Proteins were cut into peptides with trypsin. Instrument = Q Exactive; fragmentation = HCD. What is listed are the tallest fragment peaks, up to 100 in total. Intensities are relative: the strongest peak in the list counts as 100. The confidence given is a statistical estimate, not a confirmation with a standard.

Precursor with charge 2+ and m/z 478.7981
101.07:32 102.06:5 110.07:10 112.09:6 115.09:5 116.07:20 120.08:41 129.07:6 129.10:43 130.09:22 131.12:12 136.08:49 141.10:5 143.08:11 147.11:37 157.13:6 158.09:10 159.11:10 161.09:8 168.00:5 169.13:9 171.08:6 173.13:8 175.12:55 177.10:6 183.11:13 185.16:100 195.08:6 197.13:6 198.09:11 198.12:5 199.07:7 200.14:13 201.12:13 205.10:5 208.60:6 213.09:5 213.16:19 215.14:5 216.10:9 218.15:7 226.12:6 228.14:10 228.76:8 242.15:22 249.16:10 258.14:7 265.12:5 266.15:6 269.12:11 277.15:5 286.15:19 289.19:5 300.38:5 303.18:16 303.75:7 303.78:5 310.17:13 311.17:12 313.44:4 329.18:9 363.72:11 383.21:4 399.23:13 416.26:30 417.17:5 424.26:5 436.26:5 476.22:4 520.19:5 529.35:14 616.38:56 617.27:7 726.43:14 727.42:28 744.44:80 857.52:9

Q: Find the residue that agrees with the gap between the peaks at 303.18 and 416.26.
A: The residue mass of leucine or isoleucine (L/I) is 113.08, which matches the gap of 113.08.

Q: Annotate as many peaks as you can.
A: 175.12 [y1 +R]; 303.18 [y2 +Q]; 416.26 [y3 +L]; 529.35 [y4 +I]; 616.38 [y5 +S]; 744.44 [y6 +Q]; 857.52 [y7 +I]; 213.16 [b2 +VI]; 158.09 [y1-NH3]; 286.15 [y2-NH3]; 399.23 [y3-NH3]; 726.43 [y6-H2O]; 727.42 [y6-NH3]; 363.72 [y6-H2O++]; 185.16 [a2]; 173.13 [int. SI-CO]; 183.11 [int. SI-H2O]; 198.09 [int. QS-H2O]; 201.12 [int. SI]; 216.10 [int. QS]; 242.15 [int. IQ]; 311.17 [int. IQS-H2O]; 329.18 [int. IQS]; 101.07 [immonium Q]; 112.09 [immonium R-NH3]

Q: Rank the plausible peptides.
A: VIQSILQR
Match probability: 0.99
Next best: none

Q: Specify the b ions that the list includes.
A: b2.

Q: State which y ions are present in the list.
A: y1, y2, y3, y4, y5, y6 and y7.

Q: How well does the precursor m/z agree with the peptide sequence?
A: The mass error is +0.2 ppm, as the calculated m/z is 478.7980.